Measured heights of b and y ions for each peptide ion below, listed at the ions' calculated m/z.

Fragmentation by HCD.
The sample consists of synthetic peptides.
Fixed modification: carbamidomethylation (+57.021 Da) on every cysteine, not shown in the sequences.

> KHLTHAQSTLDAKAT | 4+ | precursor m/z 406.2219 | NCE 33
```
(120.066 131) "y1"
(191.103 26) "y2"
(195.621 23) "y4 2+"
(253.134 57) "y5 2+"
(266.161 83) "b2"
(272.821 18) "b7 3+"
(309.180 99) "b5 2+"
(309.676 82) "y6 2+"
(319.198 351) "y3"
(379.245 73) "b3"
(390.235 440) "y4"
(408.727 776) "b7 2+"
(435.230 72) "b12 3+"
(452.243 374) "b8 2+"
(502.767 406) "b9 2+"
(503.264 187) "y10 2+"
(505.262 1000) "y5"
(559.309 28) "b10 2+"
(616.823 41) "b11 2+"
(617.352 81) "b5"
(618.346 140) "y6"
(816.448 71) "b7"
```

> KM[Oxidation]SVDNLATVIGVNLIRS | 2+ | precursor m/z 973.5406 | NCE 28
```
(262.151 209) "y2"
(276.138 230) "b2"
(363.170 74) "b3"
(375.235 108) "y3"
(462.238 163) "b4"
(488.319 70) "y4"
(577.265 434) "b5"
(602.362 362) "y5"
(758.452 1000) "y7"
(804.392 207) "b7"
(871.536 654) "y8"
(875.429 195) "b8"
(909.493 189) "y17 2+"
(921.019 281) "b17 2+"
(970.604 346) "y9"
(1071.652 682) "y10"
(1075.545 169) "b10"
(1142.689 740) "y11"
(1255.773 111) "y12"
(1369.816 270) "y13"
```

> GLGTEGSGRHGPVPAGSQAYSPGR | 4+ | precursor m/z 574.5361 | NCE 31
```
(165.100 83) "y3 2+"
(171.113 130) "b2"
(175.119 83) "y1"
(208.616 33) "y4 2+"
(228.134 42) "b3"
(290.148 72) "y5 2+"
(329.193 515) "y3"
(416.225 793) "y4"
(477.576 27) "b16 3+"
(505.244 60) "b11 2+"
(506.587 118) "b17 3+"
(545.767 54) "y11 2+"
(546.282 33) "y16 3+"
(549.273 92) "b18 3+"
(565.289 114) "y17 3+"
(579.289 1000) "y5"
(595.302 43) "y12 2+"
(603.305 367) "b13 2+"
(650.326 792) "y6"
(651.831 61) "b14 2+"
(687.350 134) "b15 2+"
(715.860 330) "b16 2+"
(759.376 375) "b17 2+"
(778.384 89) "y7"
(815.401 94) "b9"
(823.406 530) "b18 2+"
(858.924 473) "b19 2+"
(952.460 60) "b10"
(1205.602 90) "b13"
```

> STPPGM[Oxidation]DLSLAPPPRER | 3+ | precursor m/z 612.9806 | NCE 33
```
(175.119 353) "y1"
(189.087 218) "b2"
(304.162 28) "y2"
(327.688 51) "y5 2+"
(376.214 623) "y6 2+"
(411.733 142) "y7 2+"
(468.275 77) "y8 2+"
(511.791 164) "y9 2+"
(557.315 84) "y4"
(568.333 549) "y10 2+"
(625.846 201) "y11 2+"
(654.368 221) "y5"
(699.364 105) "y12 2+"
(727.875 456) "y13 2+"
(751.421 418) "y6"
(767.390 45) "b15 2+"
(776.401 1000) "y14 2+"
(822.458 86) "y7"
(824.927 614) "y15 2+"
(1135.658 27) "y10"
```

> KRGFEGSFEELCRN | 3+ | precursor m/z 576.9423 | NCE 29
```
(133.061 431) "y1"
(143.105 185) "b2 2+"
(225.100 84) "y3 2+"
(281.642 73) "y4 2+"
(289.162 230) "y2"
(381.698 246) "b7 2+"
(449.193 773) "y3"
(455.233 402) "b8 2+"
(484.219 136) "y7 2+"
(519.754 755) "b9 2+"
(562.277 777) "y4"
(584.275 656) "b10 2+"
(618.336 118) "b5"
(640.817 177) "b11 2+"
(675.357 109) "b6"
(691.319 1000) "y5"
(762.389 341) "b7"
(798.883 136) "b13 2+"
(820.362 838) "y6"
(909.458 242) "b8"
(967.430 114) "y7"
```

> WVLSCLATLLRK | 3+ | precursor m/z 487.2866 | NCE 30
```
(147.113 72) "y1"
(286.155 176) "b2"
(303.214 81) "y2"
(315.719 107) "y5 2+"
(351.237 25) "y6 2+"
(399.239 20) "b3"
(416.298 177) "y3"
(486.271 19) "b4"
(487.794 194) "y8 2+"
(529.382 203) "y4"
(531.310 504) "y9 2+"
(587.852 1000) "y10 2+"
(630.430 615) "y5"
(637.387 403) "y11 2+"
(646.302 57) "b5"
(701.467 621) "y6"
(814.551 234) "y7"
(974.582 78) "y8"
(1061.614 220) "y9"
```

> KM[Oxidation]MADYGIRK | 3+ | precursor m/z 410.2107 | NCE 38
```
(147.113 106) "y1"
(204.093 12) "b3 2+"
(208.653 18) "y3 2+"
(237.163 48) "y4 2+"
(276.138 115) "b2"
(303.214 136) "y2"
(318.695 88) "y5 2+"
(376.208 11) "y6 2+"
(407.178 79) "b3"
(411.727 27) "y7 2+"
(416.298 179) "y3"
(473.319 1000) "y4"
(478.215 56) "b4"
(593.242 129) "b5"
(636.383 356) "y5"
(751.410 136) "y6"
(822.447 157) "y7"
(953.487 20) "y8"
```